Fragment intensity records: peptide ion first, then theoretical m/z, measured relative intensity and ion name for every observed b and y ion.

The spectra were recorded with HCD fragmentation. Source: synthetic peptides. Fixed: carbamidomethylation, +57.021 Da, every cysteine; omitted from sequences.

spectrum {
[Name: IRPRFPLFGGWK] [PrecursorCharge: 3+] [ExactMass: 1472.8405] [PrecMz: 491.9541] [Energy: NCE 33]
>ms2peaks
(147.113,410) = y1;(262.177,120) = b4^2;(270.192,90) = b2;(297.655,20) = y5^2
(333.192,60) = y2;(335.711,40) = b5^2;(390.214,20) = y3;(402.724,20) = y7^2
(440.779,60) = b7^2;(447.235,70) = y4;(514.314,60) = b8^2;(523.346,10) = b4
(542.824,120) = b9^2;(571.335,1000) = b10^2;(594.303,120) = y5;(602.835,220) = y10^2
(664.375,550) = b11^2;(707.388,30) = y6;(804.440,50) = y7;(1141.663,50) = b10
}

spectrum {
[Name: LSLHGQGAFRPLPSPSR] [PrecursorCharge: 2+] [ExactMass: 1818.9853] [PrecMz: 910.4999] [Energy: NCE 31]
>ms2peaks
(175.119,625) = y1;(359.204,330) = y3;(451.266,398) = b4;(508.288,182) = b5
(543.289,295) = y5;(636.346,159) = b6;(656.860,125) = y12^2;(685.370,205) = y13^2
(731.402,170) = b14^2;(753.425,1000) = y7;(753.900,670) = y14^2;(810.442,239) = y15^2
(853.958,216) = y16^2;(1067.574,602) = b10;(1277.711,227) = b12;(1461.796,136) = b14
(1645.881,170) = b16
}

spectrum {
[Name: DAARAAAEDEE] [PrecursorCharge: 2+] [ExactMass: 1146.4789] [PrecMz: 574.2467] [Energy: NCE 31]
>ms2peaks
(148.060,730) = y1;(187.071,110) = b2;(277.103,90) = y2;(378.685,60) = b8^2
(392.130,100) = y3;(414.210,80) = b4;(436.199,80) = b9^2;(485.247,110) = b5
(521.173,40) = y4;(556.284,390) = b6;(627.321,410) = b7;(756.363,750) = b8
(871.390,1000) = b9;(961.422,40) = y9;(1000.433,660) = b10
}

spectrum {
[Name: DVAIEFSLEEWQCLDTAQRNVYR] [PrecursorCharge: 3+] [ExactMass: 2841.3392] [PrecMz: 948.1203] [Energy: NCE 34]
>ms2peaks
(175.119,250) = y1;(215.103,940) = b2;(286.140,1000) = b3;(338.182,60) = y2
(354.201,30) = y5^2;(399.224,120) = b4;(437.251,50) = y3;(504.273,310) = y8^2
(528.266,80) = b5;(551.294,70) = y4;(561.786,40) = y9^2;(698.344,80) = y11^2
(762.367,90) = b7;(855.412,270) = y13^2;(906.490,30) = y7;(919.934,260) = y14^2
(984.455,280) = y15^2;(1007.538,340) = y8;(1040.997,150) = y16^2;(1084.513,480) = y17^2
(1158.047,450) = y18^2;(1222.569,540) = y19^2;(1279.111,140) = y20^2;(1314.629,160) = y21^2
}

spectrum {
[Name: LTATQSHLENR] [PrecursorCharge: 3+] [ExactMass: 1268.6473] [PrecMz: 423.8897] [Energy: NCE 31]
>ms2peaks
(175.119,230) = y1;(215.139,300) = b2;(289.162,250) = y2;(334.677,250) = y5^2
(378.193,250) = y6^2;(418.204,420) = y3;(442.223,190) = y7^2;(492.746,840) = y8^2
(528.265,1000) = y9^2;(531.289,600) = y4;(548.275,30) = b10^2;(578.789,720) = y10^2
(668.347,580) = y5;(739.373,40) = b7;(755.379,990) = y6;(883.438,300) = y7
(984.486,160) = y8
}

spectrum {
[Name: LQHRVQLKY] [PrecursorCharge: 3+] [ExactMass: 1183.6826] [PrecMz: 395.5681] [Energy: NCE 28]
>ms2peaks
(182.081,190) = y1;(242.150,140) = b2;(268.159,30) = b4^2;(310.176,110) = y2
(317.693,50) = b5^2;(379.209,20) = b3;(403.748,70) = y6^2;(423.260,30) = y3
(438.264,70) = b7^2;(472.277,1000) = y7^2;(502.312,40) = b8^2;(535.310,20) = b4
(536.307,260) = y8^2;(551.319,10) = y4;(634.378,160) = b5;(650.387,20) = y5
(762.437,110) = b6;(806.488,20) = y6;(875.521,30) = b7
}

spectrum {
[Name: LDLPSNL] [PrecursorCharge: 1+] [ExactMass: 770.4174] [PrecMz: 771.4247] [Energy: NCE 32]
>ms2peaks
(229.118,160) = b2;(246.145,220) = y2;(333.177,100) = y3;(342.202,80) = b3
(430.230,1000) = y4;(439.255,30) = b4;(526.287,40) = b5;(543.314,130) = y5
(640.330,20) = b6
}

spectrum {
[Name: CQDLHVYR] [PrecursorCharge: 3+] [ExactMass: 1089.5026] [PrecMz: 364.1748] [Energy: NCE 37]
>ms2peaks
(175.119,630) = y1;(287.658,580) = y4^2;(289.096,50) = b2;(338.182,660) = y2
(344.200,30) = y5^2;(404.123,120) = b3;(437.251,1000) = y3;(574.310,340) = y4
(687.394,70) = y5;(802.421,20) = y6
}